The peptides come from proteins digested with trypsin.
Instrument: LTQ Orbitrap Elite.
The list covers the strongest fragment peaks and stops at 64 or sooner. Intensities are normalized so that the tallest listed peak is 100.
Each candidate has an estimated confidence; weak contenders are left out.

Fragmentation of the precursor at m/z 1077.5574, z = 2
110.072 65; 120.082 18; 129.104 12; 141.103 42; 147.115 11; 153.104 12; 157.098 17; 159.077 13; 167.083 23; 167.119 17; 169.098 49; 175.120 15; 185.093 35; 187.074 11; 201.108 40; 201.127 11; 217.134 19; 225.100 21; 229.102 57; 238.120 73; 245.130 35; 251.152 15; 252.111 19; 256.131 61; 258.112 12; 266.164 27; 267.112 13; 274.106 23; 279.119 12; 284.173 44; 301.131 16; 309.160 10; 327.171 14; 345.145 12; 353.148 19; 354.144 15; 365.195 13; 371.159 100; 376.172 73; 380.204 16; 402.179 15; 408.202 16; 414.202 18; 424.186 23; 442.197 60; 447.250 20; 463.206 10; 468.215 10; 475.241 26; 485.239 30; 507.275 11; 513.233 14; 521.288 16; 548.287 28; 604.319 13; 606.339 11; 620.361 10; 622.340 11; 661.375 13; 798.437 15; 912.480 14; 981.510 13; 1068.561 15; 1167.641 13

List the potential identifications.
APSADAPMFVVGVNHLTYHK
ID confidence: 0.99

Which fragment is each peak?
- immonium H, 110.072
- immonium F, 120.082
- y1-H2O, 129.104
- a2, 141.103
- y1, 147.115
- b2, 169.098
- b3-H2O, 238.120
- b3, 256.131
- internal ADA, 258.112
- y2-H2O, 266.164
- internal SAD, 274.106
- y2, 284.173
- b4-H2O, 309.160
- b4, 327.171
- internal SADA, 345.145
- internal NHL, 365.195
- internal PSAD, 371.159
- internal PMF, 376.172
- internal TYH, 402.179
- internal GVNH, 408.202
- a5, 414.202
- b5-H2O, 424.186
- b5, 442.197
- internal PMFV, 475.241
- a6, 485.239
- b6, 513.233
- y4, 548.287
- y5, 661.375
- y6, 798.437
- y7, 912.480
- y9, 1068.561
- y10, 1167.641

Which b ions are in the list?
b2, b3, b4, b5 and b6.